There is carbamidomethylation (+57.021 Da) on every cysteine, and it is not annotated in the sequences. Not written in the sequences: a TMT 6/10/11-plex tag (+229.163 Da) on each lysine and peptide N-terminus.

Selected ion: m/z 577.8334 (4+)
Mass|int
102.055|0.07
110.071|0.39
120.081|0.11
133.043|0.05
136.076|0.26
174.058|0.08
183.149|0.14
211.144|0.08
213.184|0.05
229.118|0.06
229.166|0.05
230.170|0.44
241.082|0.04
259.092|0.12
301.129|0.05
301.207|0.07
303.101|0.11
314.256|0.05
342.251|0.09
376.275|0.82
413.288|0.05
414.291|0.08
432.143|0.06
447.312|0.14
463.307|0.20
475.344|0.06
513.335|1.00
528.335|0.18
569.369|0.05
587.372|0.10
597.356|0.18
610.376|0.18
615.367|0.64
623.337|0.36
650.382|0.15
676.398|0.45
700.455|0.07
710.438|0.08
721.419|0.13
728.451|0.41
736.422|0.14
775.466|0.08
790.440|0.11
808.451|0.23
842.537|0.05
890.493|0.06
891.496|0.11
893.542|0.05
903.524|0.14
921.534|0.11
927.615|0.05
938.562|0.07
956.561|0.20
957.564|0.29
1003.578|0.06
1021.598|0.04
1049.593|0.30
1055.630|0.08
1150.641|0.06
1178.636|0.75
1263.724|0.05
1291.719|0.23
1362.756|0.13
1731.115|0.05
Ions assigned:
y1 376.275
y2 463.307
y3 623.337
y4 736.422
b4 650.382
b5 721.419
b6 808.451
b7 921.534
b8 1049.593
b9 1178.636
b10 1291.719
b11 1362.756
b6-H2O 790.440
b7-H2O 903.524
a7 893.542
a8 1021.598
a9 1150.641
a10 1263.724
imm E 102.055
imm H 110.071
imm C(cam) 133.043
whole tag 230.170
Ranked matches: {"VSPHASLQELAPIICSK": "99%"}
Precursor error: +0.8 ppm
Matched intensity: 44%
Bonds covered: 12 of 16
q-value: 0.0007
Protein match: Cordon-bleu protein-like 1 (COBLL1, Q53SF7)
Residues: 163-179
Protein's organism: Homo sapiens

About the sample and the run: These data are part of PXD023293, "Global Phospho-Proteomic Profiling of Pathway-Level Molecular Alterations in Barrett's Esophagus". Sample source (organism): Homo sapiens. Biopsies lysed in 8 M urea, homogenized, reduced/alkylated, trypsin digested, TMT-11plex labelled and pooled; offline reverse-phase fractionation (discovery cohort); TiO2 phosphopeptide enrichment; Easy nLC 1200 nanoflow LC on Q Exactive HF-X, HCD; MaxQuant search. Protein digestion was performed with trypsin. Instrument: Q Exactive HF-X. These are deconvoluted peaks, so an ion of higher charge, the precursor included, can appear at its 1+ m/z.